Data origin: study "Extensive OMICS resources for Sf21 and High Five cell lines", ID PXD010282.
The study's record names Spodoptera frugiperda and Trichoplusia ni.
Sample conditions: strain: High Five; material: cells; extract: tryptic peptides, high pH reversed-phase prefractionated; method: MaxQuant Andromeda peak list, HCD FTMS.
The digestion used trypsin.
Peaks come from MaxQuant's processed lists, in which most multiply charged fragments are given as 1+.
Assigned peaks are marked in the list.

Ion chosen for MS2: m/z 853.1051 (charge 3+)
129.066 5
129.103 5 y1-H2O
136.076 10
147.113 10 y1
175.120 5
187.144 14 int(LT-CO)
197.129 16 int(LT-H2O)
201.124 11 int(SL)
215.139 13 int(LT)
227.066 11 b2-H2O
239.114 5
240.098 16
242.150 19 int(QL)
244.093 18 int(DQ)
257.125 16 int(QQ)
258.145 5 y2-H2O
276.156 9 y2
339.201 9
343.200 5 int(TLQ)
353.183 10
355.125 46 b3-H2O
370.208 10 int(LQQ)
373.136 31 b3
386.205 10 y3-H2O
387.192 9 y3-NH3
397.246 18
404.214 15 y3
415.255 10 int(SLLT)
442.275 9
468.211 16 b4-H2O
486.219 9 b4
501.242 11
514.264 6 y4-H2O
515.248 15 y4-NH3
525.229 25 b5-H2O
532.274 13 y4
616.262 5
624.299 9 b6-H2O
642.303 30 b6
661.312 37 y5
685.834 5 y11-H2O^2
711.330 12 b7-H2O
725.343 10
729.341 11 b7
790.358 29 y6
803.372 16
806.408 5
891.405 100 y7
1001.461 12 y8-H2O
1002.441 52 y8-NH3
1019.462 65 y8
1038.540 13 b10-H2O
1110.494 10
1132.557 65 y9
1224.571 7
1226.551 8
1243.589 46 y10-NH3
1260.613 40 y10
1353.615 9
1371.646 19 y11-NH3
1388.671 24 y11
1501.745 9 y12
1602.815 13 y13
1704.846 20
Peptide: EDQLGVSLLTLQQLQTEEQQEK (prob. 0.99)
Modifications: none
Molecular formula: C108H181N29O42
Monoisotopic mass: 2556.2919 Da
Precursor error: +0.6 ppm
Intensity explained: 84%
Precursor neutral mass: 2556.293 Da